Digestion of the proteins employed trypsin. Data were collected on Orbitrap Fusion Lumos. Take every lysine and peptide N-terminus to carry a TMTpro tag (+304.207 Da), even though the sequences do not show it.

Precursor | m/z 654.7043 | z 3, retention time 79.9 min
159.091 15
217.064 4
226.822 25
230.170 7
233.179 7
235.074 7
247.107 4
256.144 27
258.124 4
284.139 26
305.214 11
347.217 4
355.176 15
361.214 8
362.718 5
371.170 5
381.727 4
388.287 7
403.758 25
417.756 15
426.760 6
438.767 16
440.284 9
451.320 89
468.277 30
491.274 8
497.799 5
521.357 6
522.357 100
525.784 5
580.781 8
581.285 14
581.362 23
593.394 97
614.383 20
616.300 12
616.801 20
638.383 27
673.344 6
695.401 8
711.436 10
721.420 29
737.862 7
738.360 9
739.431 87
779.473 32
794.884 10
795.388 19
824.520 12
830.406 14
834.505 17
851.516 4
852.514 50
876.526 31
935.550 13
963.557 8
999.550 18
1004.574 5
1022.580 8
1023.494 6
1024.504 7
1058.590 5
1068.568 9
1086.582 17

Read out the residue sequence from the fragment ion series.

Taking the precursor at m/z 654.7043 with its charge of 3+, we get a neutral mass of 1961.091 Da.

Series: y; read from: C-terminus; start: water plus a proton (19.018):
y1 451.320: +432.302 = K(+304.21)
y2 522.357: +71.037 = A
y3 593.394: +71.037 = A
y4 779.473: +186.079 = W
y5 876.526: +97.053 = P
y6 963.557: +87.031 = S
Last y ion to whole peptide (MH+): 998.54 = a gap (residues unknown)

Here is the b series, read from the N-terminus and starting from a proton (1.007):
b1 468.277: +467.270 = Y with the terminal +304.21
b2 581.362: +113.085 = L/I
b3 638.383: +57.021 = G
b4 739.431: +101.048 = T
b5 852.514: +113.083 = L/I
b6 999.550: +147.036 = M(+15.99)
b7 1086.582: +87.032 = S

The match is YLGTIM(ox)SPWAAK (calculated mass 1961.094 Da). The steps do not tell L from I, so the letters chosen there are not shown by the ladders.

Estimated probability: 99%
Annotation: 522.357: y2, 593.394: y3, 451.320: y1, 739.431: b4, 852.514: b5, 779.473: y4, 876.526: y5, 468.277: b1, 721.420: b4-H2O, 256.144: int PW-CO, 638.383: b3, 284.139: int PW, 581.362: b2, 999.550: b6, 834.505: b5-H2O, 1086.582: b7, 438.767: y5++, 355.176: int PWA, 159.091: imm. W, 935.550: b6-CH4SO, 824.520: a5, 305.214: intact tag, 711.436: a4, 440.284: a1, 1068.568: b7-H2O, 963.557: y6, 1022.580: b7-CH4SO, 235.074: int M(ox)S, 371.170: int SPW, 1058.590: a7, 258.124: int WA, 217.064: int M(ox)S-H2O, 381.727: y4-NH3++